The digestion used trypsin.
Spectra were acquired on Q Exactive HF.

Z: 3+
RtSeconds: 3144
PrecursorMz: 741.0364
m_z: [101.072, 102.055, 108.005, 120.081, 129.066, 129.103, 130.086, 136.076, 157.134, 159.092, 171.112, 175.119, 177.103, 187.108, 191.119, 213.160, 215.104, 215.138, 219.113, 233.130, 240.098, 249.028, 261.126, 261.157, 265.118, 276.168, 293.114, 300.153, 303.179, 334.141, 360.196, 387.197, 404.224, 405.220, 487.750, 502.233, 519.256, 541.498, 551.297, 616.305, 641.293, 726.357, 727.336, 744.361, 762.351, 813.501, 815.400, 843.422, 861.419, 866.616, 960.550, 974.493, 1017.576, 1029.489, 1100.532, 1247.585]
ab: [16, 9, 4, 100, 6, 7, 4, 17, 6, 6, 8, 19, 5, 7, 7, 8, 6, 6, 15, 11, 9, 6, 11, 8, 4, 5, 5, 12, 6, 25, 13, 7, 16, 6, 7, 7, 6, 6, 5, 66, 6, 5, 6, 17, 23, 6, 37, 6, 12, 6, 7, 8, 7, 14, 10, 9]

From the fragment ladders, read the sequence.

Precursor record: m/z 741.0364 | charge 3+ | neutral mass 2220.087 Da.

The y series is read from the C-terminus and starts from water plus a proton (19.018):
y1 175.119: +156.101 = R
y2 276.168: +101.049 = T
y3 404.224: +128.056 = Q
y4 519.256: +115.032 = D
y5 616.305: +97.049 = P
y6 744.361: +128.056 = Q
y7 815.400: +71.039 = A
y9 1029.489: +214.089 = a gap consistent with D + V
y10 1100.532: +71.043 = A
y11 1247.585: +147.053 = F
Gap between the last y ion and the whole peptide (MH+): 973.51 = a gap that this step does not resolve

b series, N-terminal end first, starting from the mass of a proton (1.007):
b2 261.126: +260.119 = a gap consistent with L/I + M(+15.99), or P + Y
b3 360.196: +99.070 = V
b 762.351: +402.155 = a gap that this step does not resolve
b 861.419: +99.068 = V
b 974.493: +113.074 = L/I

These steps get as far as [260.119 Da]V[402.155 Da]VLFA[214.089 Da]AQPDQTR, leaving the gaps open. Leu and Ile weigh the same, so both are written L.

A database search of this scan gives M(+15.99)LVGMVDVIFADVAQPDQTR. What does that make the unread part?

The gap of 260.119 is M(+15.99)L, calculated 260.119.
The gap of 402.155 is GMVD, calculated 402.157.
The gap of 214.089 is DV, calculated 214.095.
Calculated mass 2220.092 Da; observed 2220.087 Da.

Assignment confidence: 99%
Peak assignments:
| m/z | ion |
|---|---|
| 101.072 | imm(Q) |
| 120.081 | imm(F) |
| 171.112 | int(VA) |
| 175.119 | y1 |
| 187.108 | int(VD-CO) |
| 191.119 | int(FA-CO) |
| 213.160 | int(LV) |
| 215.104 | int(VD) |
| 219.113 | int(FA) |
| 233.130 | a2 |
| 261.126 | b2 |
| 261.157 | int(IF) |
| 276.168 | y2 |
| 334.141 | int(FAD) |
| 360.196 | b3 |
| 387.197 | y3-NH3 |
| 404.224 | y3 |
| 519.256 | y4 |
| 616.305 | y5 |
| 726.357 | y6-H2O |
| 727.336 | y6-NH3 |
| 744.361 | y6 |
| 762.351 | b7 |
| 815.400 | y7 |
| 861.419 | b8 |
| 974.493 | b9 |
| 1029.489 | y9 |
| 1100.532 | y10 |
| 1247.585 | y11 |